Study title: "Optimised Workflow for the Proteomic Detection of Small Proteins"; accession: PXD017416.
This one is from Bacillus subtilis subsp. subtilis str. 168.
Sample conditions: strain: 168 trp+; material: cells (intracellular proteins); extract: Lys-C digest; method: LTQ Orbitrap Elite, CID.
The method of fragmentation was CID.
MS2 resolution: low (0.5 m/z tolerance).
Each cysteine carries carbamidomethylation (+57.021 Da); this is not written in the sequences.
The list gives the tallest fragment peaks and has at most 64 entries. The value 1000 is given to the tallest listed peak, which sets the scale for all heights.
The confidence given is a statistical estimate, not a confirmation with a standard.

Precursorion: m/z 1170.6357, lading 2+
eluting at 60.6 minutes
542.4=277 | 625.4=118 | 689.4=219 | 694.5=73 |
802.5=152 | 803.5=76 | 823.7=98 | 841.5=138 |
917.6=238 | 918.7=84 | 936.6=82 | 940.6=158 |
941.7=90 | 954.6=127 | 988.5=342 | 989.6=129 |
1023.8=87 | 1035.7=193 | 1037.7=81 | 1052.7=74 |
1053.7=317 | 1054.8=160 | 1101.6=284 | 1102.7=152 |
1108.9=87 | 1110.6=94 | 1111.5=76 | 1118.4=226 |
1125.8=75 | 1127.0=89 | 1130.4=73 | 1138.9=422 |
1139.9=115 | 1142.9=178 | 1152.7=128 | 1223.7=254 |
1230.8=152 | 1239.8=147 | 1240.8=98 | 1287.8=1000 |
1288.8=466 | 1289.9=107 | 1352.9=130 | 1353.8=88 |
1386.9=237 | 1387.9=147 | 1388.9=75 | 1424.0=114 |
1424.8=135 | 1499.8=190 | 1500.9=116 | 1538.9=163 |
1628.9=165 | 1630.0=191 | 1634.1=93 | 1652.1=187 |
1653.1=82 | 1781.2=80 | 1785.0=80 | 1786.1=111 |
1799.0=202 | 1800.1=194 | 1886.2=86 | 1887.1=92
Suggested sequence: IGGGGLTGVELVGELADIM(+15.99)PNLAK (prob. 90%)
Modified residues: oxidation on M19; Monoisotopic mass: 2339.2406 Da; Mass error: +6.9 ppm; Cleavages seen: 12 of 23; Organism: Bacillus subtilis; Residues whose order the peaks leave open: I1-T7, G8-V9, P20-K24
Ion assignments: 542.4 = y5, 689.4 = y6, 694.5 = b9-18, 802.5 = y7, 803.5 = y7 iso1, 841.5 = b10, 917.6 = y8, 918.7 = y8 iso1, 936.6 = b11-18, 954.6 = b11, 988.5 = y9, 989.6 = y9 iso1, 1035.7 = b12-18, 1053.7 = b12, 1054.8 = b12 iso1, 1101.6 = y10, 1102.7 = y10 iso1, 1110.6 = b13, 1111.5 = b13 iso1, 1230.8 = y11, 1239.8 = b14, 1240.8 = b14 iso1, 1287.8 = y12, 1288.8 = y12 iso1, 1352.9 = b15, 1353.8 = b15 iso1, 1386.9 = y13, 1387.9 = y13 iso1, 1424.0 = b16, 1499.8 = y14, 1500.9 = y14 iso1, 1538.9 = b17, 1628.9 = y15, 1630.0 = y15 iso1, 1652.1 = b18, 1653.1 = b18 iso1, 1785.0 = y17, 1799.0 = b19, 1800.1 = b19 iso1